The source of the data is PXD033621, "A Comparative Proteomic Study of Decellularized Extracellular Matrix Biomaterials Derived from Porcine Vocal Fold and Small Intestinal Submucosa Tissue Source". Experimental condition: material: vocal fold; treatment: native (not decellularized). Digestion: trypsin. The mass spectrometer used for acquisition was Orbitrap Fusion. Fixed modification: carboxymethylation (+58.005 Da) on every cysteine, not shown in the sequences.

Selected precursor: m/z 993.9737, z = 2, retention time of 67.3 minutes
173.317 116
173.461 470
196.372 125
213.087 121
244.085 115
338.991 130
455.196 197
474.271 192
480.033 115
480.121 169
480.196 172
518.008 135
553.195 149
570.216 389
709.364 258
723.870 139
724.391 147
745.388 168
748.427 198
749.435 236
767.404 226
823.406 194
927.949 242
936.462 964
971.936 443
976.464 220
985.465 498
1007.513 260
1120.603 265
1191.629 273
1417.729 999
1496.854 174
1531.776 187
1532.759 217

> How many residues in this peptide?
Residue count: 17.

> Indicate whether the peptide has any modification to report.
No.

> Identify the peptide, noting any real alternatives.
DPENNPEALEEFKEVAR
ID confidence: very high

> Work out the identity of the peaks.
474.271 is y4+, 749.435 is y6+, 1007.513 is y8+, 1120.603 is y9+, 1191.629 is y10+, 1417.729 is y12+, 709.364 is y12++, 1531.776 is y13+, 823.406 is y14++, 936.462 is y16++, 213.087 is b2+, 570.216 is b5+, 927.949 is y16-NH3++, 553.195 is b5-NH3+, 985.465 is parent-NH3++

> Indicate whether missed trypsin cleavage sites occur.
1: after K13.

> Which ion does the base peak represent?
You are looking at y12+ at m/z 1417.729, which corresponds to the last 12 residues (PEALEEFKEVAR), charge 1+.

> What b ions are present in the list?
b2 and b5.

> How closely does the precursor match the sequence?
The theoretical value, m/z 993.9738, yields a relative error of -0.1 ppm.